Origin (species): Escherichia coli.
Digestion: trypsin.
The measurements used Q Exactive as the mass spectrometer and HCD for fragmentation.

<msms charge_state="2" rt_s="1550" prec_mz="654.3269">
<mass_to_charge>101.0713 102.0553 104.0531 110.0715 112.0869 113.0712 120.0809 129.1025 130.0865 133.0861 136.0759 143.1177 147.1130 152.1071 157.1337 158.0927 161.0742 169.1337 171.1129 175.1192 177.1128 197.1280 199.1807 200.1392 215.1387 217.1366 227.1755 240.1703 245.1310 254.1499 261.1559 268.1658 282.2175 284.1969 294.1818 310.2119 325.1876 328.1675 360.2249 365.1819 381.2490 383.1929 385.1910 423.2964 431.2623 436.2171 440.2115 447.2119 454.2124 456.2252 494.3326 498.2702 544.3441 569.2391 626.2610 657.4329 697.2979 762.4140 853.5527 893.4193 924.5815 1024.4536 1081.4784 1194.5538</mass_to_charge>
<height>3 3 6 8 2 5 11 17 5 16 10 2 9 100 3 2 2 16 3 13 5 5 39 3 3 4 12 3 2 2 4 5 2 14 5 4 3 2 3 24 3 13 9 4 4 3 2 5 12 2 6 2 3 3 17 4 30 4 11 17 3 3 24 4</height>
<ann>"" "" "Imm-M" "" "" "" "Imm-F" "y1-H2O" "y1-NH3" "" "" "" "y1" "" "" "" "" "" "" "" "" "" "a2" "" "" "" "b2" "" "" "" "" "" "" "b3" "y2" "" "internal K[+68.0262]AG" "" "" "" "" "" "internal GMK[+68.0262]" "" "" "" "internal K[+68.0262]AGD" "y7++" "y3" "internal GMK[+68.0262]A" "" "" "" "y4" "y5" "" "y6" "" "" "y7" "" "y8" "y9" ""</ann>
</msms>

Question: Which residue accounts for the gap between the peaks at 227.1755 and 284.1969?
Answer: The peaks are 57.0214 apart, matching glycine (G) with residue mass 57.0215.

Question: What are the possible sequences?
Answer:
1. ILGMK[+68.0262]AGDC[+57.0215]FK 99%